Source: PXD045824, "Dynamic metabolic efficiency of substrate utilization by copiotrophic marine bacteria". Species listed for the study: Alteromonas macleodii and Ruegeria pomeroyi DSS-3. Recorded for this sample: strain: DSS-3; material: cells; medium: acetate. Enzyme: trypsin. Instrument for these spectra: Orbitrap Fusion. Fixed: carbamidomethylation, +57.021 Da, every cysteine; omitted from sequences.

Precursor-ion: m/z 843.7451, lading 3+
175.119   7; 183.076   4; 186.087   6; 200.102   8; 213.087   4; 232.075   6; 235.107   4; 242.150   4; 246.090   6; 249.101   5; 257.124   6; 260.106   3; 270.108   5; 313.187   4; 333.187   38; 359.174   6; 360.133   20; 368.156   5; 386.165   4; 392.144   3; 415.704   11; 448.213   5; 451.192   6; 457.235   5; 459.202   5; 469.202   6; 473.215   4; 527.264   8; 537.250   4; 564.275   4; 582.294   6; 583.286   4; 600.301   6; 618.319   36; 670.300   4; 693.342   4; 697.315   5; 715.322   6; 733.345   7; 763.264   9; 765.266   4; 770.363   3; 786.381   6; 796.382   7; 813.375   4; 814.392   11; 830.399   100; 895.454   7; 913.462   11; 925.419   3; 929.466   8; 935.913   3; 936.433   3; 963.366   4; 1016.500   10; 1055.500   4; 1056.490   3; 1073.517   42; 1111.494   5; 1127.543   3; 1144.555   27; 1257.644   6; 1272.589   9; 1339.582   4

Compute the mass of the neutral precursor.
M = (m/z − 1.00728) × 3 = 2528.213 Da.

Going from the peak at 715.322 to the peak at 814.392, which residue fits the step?
Between the peaks lies a gap of 99.070, matching valine (V), for which the residue mass is 99.068.

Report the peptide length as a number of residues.
Its length is 25 residues.

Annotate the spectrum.
175.12 = y1 +R | 333.19 = y3 +GT | 448.21 = y4 +D | 618.32 = y6 +GI | 733.35 = y7 +D | 830.40 = y8 +P | 415.70 = y8++ | 929.47 = y9 +V | 1016.50 = y10 +S | 1073.52 = y11 +G | 1144.56 = y12 +A | 1257.64 = y13 +L | 386.17 = b4 | 600.30 = b6 +TL | 715.32 = b7 +D | 814.39 = b8 +V | 913.46 = b9 +V | 1272.59 = b12 +CAQ | 813.38 = y8-NH3 | 1056.49 = y11-NH3 | 1127.54 = y12-NH3 | 564.28 = y12-NH3++ | 183.08 = b2-H2O | 368.16 = b4-H2O | 469.20 = b5-H2O | 582.29 = b6-H2O | 697.32 = b7-H2O | 796.38 = b8-H2O | 895.45 = b9-H2O | 186.09 = int(GQ) | 200.10 = int(AQ) | 213.09 = int(PD) | 232.08 = int(CA) | 242.15 = int(QL) | 257.12 = int(AGQ) | 260.11 = int(VC) | 270.11 = int(PDG) | 313.19 = int(AQL) | 359.17 = int(VVC) | 360.13 = int(CAQ) | 459.20 = int(VCAQ) | 473.22 = int(CAQL)

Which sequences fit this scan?
EAGQTLDVVCAQLAGSVPDGIDGTR
ID confidence: high

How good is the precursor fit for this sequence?
The calculated m/z comes out at 843.7465, for an error of -1.7 ppm.

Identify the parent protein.
Triosephosphate isomerase (tpiA, Q5LQ75, Ruegeria pomeroyi), residues 133 to 157.